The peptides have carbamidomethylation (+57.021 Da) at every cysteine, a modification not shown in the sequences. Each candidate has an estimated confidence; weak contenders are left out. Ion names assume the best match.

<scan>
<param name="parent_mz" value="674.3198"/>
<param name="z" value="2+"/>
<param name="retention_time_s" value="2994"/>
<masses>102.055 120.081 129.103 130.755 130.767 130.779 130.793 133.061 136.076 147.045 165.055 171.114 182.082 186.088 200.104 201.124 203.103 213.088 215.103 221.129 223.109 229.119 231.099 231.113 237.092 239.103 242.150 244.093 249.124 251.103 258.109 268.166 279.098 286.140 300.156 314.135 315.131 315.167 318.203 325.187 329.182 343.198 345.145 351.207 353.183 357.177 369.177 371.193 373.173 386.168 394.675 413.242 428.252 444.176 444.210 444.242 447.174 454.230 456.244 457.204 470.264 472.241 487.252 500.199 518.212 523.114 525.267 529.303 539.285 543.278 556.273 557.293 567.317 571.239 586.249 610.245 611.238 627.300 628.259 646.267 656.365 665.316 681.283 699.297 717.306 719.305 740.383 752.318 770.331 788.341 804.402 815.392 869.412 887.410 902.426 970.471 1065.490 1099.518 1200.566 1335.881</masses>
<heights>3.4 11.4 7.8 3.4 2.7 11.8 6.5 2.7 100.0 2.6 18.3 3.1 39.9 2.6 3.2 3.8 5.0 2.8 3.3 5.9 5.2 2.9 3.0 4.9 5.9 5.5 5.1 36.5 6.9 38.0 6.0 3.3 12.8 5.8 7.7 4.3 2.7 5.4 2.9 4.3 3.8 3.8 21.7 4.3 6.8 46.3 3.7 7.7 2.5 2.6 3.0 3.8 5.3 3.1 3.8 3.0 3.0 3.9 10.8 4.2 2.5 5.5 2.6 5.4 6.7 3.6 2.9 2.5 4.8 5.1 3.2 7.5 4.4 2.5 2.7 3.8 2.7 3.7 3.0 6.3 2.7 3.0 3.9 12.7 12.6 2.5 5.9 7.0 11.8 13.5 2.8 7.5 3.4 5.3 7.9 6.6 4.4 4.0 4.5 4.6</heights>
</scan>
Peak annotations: 182.082 is y1, 627.300 is y5, 740.383 is y6, 970.471 is y8, 1099.518 is y9, 1200.566 is y10, 249.124 is b2, 279.098 is y2-H2O, 231.113 is b2-H2O, 221.129 is a2, 665.316 is precursor-H2O^2, 102.055 is E immonium, 120.081 is F immonium, 136.076 is Y immonium
Putative IDs: {"FTETELKTTDY": "99%"}
Mods: none; Molecular formula: C60H90N12O23; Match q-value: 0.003; Organism: Homo sapiens; Measured neutral mass: 1346.625 Da; Order not fixed by the main ion series: T4-E5, K7-D10
Probably mixed in: TTEDAQAAVDYY (2+), giving 203.103 is b2, 345.145 is y2, 447.174 is b4, 518.212 is b5, 646.267 is b6, 717.306 is b7, 788.341 is b8, 887.410 is b9

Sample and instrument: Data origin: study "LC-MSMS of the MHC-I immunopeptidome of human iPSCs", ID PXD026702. Source species: Homo sapiens. Measurement was carried out with no protease digestion. Note that the instrument was Q Exactive HF.